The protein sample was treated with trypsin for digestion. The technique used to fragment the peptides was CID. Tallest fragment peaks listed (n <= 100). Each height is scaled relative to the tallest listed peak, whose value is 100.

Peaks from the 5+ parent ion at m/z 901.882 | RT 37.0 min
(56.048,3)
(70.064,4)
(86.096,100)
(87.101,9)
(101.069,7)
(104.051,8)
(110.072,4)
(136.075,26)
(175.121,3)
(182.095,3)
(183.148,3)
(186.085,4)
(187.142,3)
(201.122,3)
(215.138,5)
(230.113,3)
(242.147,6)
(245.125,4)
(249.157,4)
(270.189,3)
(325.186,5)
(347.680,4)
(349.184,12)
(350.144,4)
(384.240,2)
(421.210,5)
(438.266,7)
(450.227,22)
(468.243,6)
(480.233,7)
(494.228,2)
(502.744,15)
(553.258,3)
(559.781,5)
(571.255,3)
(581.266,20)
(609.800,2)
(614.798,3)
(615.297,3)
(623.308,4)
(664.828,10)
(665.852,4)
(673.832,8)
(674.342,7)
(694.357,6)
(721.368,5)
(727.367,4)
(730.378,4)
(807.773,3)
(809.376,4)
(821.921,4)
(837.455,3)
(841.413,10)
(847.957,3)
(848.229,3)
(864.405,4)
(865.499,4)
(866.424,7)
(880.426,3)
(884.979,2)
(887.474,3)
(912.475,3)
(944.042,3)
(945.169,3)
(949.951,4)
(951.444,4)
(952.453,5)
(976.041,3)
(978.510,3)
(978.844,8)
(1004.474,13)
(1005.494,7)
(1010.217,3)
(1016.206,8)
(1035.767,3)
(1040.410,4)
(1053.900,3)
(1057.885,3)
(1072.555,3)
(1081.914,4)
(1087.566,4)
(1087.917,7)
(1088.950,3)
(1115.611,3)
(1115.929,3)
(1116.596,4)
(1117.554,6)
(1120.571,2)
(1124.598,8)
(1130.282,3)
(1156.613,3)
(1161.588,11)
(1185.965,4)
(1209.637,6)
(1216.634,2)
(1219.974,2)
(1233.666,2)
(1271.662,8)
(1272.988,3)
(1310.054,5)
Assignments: imm P (70.064); imm L/I (86.096); imm Q (101.069); imm M (104.051); imm H (110.072); imm Y (136.075); y(1)+ (175.121); int TL-CO (187.142); int TV (201.122); int TL (215.138); int QT (230.113); int IQ (242.147); y(2)-NH3+ (245.125); b(2)+ (270.189); y(6)++ (347.680); y(3)+ (349.184); b(3)+ (384.240); b(7)++ (421.210); y(4)+ (450.227); int PIAAD (468.243); b(8)-NH3++ (494.228); b(8)++ (502.744); y(5)+ (581.266); b(10)-NH3++ (614.798); b(10)-NH3++ isotope (615.297); b(10)++ (623.308); b(11)-H2O++ (664.828); b(11)++ (673.832); y(6)+ (694.357); b(12)-H2O++ (721.368); b(6)+ (727.367); b(12)++ (730.378); y(7)+ (809.376); b(14)++ (837.455); b(7)+ (841.413); y(8)+ (880.426); y(9)+ (951.444); y(27)+++ (978.510); y(27)+++ isotope (978.844); b(8)+ (1004.474); y(28)+++ (1016.206); y(29)+++ (1053.900); b(29)+++ (1115.611); b(9)+ (1117.554); y(31)+++ (1130.282); y(11)+ (1161.588); y(22)++ (1216.634)
Shortlist:
1. IRNDDLNYIQTLLTVSLTLHLLQADEHTLPIAADLMTSSR, 99%
Chemical formula: C197H326N54O64S
Monoisotopic mass: 4504.3636 Da
Bonds covered: 21 of 39